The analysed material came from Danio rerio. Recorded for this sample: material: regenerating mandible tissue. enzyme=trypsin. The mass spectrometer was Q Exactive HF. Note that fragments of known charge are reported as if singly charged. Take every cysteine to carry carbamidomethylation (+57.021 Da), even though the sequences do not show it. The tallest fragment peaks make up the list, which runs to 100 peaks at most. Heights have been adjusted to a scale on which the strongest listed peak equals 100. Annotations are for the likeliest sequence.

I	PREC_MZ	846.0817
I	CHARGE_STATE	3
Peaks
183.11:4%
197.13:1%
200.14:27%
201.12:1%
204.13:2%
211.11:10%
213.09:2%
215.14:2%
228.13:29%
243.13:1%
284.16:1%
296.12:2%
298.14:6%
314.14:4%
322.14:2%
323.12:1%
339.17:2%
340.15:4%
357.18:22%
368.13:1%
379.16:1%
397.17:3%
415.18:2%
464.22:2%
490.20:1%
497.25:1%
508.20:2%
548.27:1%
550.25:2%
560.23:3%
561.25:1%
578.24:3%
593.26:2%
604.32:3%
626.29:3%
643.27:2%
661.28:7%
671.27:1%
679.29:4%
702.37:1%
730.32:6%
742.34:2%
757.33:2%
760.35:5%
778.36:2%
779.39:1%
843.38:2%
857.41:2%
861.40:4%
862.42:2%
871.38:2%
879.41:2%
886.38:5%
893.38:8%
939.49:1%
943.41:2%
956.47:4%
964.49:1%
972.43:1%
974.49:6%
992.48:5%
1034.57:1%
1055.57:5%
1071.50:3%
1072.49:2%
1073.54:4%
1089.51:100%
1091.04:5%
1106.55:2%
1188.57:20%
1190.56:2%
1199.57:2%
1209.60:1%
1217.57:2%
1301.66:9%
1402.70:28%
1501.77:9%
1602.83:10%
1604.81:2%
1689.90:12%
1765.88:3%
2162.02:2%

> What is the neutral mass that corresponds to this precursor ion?
(m/z − 1.00728) × 3 = 2535.223 Da.

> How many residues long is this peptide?
The peptide is 22 residues long.

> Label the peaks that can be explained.
y_2 +GK at 204.13, y_4 +ME at 464.22, y_5 +E at 593.26, y_6 +H at 730.32, y_7 +Y at 893.38, y_9 +PV at 1089.51, y_10 +V at 1188.57, y_11 +L at 1301.66, y_12 +T at 1402.70, y_13 +V at 1501.77, y_14 +T at 1602.83, y_15 +Y at 1765.88, b_2 +NL at 228.13, b_3 +E at 357.18, y_9-H2O at 1071.50, b_2-NH3 at 211.11, b_3-H2O at 339.17, b_3-NH3 at 340.15, b_11-H2O at 1217.57, a_2 at 200.14, TV-H2O internal at 183.11, VP internal at 197.13, TV internal at 201.12, PD internal at 213.09, TL internal at 215.14, LE internal at 243.13, PDT-H2O internal at 296.12, PDT internal at 314.14, PDTT internal at 415.18, PVYH internal at 497.25, PDTTY internal at 578.24, PVYHE internal at 626.29, PDTTYT internal at 679.29, PVYHEM internal at 757.33

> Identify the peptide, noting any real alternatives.
NLEPDTTYTVTLVPVYHEMEGK [99%]

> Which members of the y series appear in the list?
y2, y4, y5, y6, y7, y9, y10, y11, y12, y13, y14 and y15.

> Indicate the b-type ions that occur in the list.
b2 and b3.

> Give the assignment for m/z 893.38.
m/z: 893.38 | Ion: y_7 | Description: the last 7 residues (YHEMEGK), charge 1+